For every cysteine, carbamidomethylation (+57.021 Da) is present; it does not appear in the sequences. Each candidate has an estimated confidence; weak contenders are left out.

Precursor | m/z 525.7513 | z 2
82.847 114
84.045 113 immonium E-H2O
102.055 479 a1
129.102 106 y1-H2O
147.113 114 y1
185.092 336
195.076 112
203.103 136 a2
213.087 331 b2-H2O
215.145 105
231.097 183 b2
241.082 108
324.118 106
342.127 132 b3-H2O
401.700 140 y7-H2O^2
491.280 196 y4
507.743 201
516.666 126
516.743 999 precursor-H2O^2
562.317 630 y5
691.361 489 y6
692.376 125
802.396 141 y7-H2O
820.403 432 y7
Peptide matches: {"ETEEASKEK": "99%"}
Modifications: none
Molecular formula: C42H71N11O20
Monoisotopic mass: 1049.4877 Da
Precursor mass error: +0.3 ppm
Matched intensity: 78%
Backbone bonds with an ion: 5 of 8
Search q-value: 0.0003
Protein match: Uncharacterized protein (A0A7M7IMA8)
Location: 217-225
Organism: Nasonia vitripennis

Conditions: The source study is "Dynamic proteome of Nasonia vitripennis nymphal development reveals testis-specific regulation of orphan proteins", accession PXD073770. Material from Nasonia vitripennis was analysed. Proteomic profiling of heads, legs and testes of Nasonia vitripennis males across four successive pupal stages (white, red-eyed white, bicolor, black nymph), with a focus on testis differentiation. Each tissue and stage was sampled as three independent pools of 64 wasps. For digestion, trypsin was used. The mass spectrometer was Q Exactive HF.